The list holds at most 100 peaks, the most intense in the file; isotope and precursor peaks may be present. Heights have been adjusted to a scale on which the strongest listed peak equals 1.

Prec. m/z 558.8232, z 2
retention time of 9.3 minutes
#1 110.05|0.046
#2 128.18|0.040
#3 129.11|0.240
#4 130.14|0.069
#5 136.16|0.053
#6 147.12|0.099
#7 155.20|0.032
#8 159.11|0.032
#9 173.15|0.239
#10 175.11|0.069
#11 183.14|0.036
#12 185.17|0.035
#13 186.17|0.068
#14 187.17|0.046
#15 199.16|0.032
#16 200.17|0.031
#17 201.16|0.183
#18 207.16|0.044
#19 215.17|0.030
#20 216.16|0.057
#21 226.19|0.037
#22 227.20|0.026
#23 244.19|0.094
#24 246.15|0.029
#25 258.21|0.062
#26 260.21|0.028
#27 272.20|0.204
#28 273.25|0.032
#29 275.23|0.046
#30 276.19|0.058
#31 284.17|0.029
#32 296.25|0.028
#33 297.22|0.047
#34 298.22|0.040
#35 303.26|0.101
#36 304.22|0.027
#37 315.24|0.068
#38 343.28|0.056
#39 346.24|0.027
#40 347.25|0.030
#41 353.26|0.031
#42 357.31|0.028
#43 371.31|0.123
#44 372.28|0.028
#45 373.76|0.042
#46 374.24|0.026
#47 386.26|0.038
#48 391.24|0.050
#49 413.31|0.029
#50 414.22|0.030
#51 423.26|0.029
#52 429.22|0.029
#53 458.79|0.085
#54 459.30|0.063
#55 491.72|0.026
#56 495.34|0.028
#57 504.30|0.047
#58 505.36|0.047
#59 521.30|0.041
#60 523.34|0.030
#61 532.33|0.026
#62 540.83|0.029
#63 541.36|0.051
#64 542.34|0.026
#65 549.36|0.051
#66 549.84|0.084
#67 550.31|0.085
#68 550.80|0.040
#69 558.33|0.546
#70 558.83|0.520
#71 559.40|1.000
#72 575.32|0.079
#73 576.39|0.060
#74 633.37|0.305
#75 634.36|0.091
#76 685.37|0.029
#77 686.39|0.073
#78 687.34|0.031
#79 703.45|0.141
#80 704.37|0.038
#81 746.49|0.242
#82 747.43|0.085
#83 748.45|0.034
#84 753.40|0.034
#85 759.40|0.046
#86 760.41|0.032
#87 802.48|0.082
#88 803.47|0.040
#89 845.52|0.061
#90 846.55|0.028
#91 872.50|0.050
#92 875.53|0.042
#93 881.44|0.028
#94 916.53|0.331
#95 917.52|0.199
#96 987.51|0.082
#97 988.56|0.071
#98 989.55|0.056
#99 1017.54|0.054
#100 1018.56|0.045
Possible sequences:
1. SIAVIGASDKR (prob. 0.99)
Elemental formula: C47H85N15O16; Matched intensity: 34%; Backbone bonds with an ion: 8 of 10; Observed mass: 1115.632 Da
Fragment assignments:
mz,ion
173.15,a2
175.11,y1
183.14,b2-H2O
201.16,b2
244.19,a3
272.20,b3
303.26,y2
343.28,a4
353.26,b4-H2O
371.31,b4
372.28,b4 iso1
373.76,y7^2
505.36,y4
523.34,b6-H2O
541.36,b6
549.84,p-H2O^2
576.39,y5
633.37,y6
634.36,y6 iso1
746.49,y7
747.43,y7 iso1
845.52,y8
846.55,y8 iso1
916.53,y9
917.52,y9 iso1

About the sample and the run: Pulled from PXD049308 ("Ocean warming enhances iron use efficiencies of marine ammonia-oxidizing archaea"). The sample analysed here came from Nitrosopumilus maritimus SCM1. Experimental condition: strain: SCM1; material: whole cells; medium: trace metal clean medium with 1 mM ammonia. The proteins had been digested by trypsin. What were the spectra measured on? Orbitrap Fusion. Fragment masses are of low resolution, good to about 0.5 m/z.